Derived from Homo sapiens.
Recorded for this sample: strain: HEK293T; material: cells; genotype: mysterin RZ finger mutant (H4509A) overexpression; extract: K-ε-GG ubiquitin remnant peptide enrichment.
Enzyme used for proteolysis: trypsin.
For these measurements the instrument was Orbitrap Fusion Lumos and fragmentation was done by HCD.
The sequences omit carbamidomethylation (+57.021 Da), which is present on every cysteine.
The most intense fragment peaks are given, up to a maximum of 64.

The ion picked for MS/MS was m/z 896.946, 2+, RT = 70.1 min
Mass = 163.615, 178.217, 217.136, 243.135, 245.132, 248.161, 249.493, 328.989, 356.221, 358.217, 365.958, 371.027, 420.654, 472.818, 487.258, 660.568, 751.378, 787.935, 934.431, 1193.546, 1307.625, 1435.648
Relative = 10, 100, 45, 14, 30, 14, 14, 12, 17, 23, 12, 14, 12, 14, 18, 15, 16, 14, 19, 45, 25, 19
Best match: MILEIMQK(gg)EADETK
Assignment confidence: fairly high
Mods: a diglycine remnant of ubiquitin on K8 | Theoretical neutral mass: 1791.8747 Da | Explained intensity: 41% | Bond coverage: 5 of 13 | Source protein: Insulin-like growth factor 2 mRNA-binding protein 2 (IGF2BP2, Q9Y6M1) | Residues: 257-270 | Protein's organism: Homo sapiens | Measured neutral mass: 1791.877 Da
What each peak is: 217.136 a2 | 243.135 int. LE | 245.132 b2 | 248.161 y2 | 356.221 int. ILE | 358.217 b3 | 487.258 b4 | 1193.546 y9